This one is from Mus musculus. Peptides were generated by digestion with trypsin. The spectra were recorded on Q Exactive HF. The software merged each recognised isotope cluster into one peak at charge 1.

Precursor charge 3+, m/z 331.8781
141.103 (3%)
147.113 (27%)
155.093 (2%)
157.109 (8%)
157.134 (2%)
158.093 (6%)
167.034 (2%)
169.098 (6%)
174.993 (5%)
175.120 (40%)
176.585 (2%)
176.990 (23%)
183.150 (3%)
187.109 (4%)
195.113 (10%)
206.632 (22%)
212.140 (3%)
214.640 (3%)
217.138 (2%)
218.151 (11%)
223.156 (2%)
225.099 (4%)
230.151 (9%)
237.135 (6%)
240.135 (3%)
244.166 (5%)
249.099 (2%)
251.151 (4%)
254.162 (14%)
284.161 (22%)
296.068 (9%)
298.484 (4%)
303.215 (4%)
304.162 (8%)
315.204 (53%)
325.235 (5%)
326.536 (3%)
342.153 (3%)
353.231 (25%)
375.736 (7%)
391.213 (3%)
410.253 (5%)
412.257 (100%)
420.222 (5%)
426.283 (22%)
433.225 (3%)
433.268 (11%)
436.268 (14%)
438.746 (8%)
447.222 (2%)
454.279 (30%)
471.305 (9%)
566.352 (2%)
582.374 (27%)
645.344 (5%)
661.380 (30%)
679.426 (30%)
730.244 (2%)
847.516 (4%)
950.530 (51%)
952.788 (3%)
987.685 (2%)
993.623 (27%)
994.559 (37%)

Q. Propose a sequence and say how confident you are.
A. RPVTKPPAK, confident

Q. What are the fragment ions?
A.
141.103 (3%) [int PA-CO]
147.113 (27%) [y1]
155.093 (2%) [?]
157.109 (8%) [?]
157.134 (2%) [?]
158.093 (6%) [?]
167.034 (2%) [?]
169.098 (6%) [int PA]
174.993 (5%) [?]
175.120 (40%) [?]
176.585 (2%) [?]
176.990 (23%) [?]
183.150 (3%) [?]
187.109 (4%) [?]
195.113 (10%) [int PP]
206.632 (22%) [y4(2+)]
212.140 (3%) [int TK-H2O]
214.640 (3%) [?]
217.138 (2%) [?]
218.151 (11%) [y2]
223.156 (2%) [?]
225.099 (4%) [?]
230.151 (9%) [int TK]
237.135 (6%) [b2-NH3]
240.135 (3%) [?]
244.166 (5%) [?]
249.099 (2%) [?]
251.151 (4%) [?]
254.162 (14%) [b2]
284.161 (22%) [?]
296.068 (9%) [?]
298.484 (4%) [?]
303.215 (4%) [?]
304.162 (8%) [?]
315.204 (53%) [y3]
325.235 (5%) [a3]
326.536 (3%) [?]
342.153 (3%) [?]
353.231 (25%) [b3]
375.736 (7%) [?]
391.213 (3%) [?]
410.253 (5%) [?]
412.257 (100%) [y4]
420.222 (5%) [?]
426.283 (22%) [a4]
433.225 (3%) [?]
433.268 (11%) [?]
436.268 (14%) [b4-H2O]
438.746 (8%) [?]
447.222 (2%) [?]
454.279 (30%) [b4]
471.305 (9%) [?]
566.352 (2%) [?]
582.374 (27%) [b5]
645.344 (5%) [?]
661.380 (30%) [?]
679.426 (30%) [b6]
730.244 (2%) [?]
847.516 (4%) [b8]
950.530 (51%) [?]
952.788 (3%) [?]
987.685 (2%) [?]
993.623 (27%) [parent]
994.559 (37%) [?]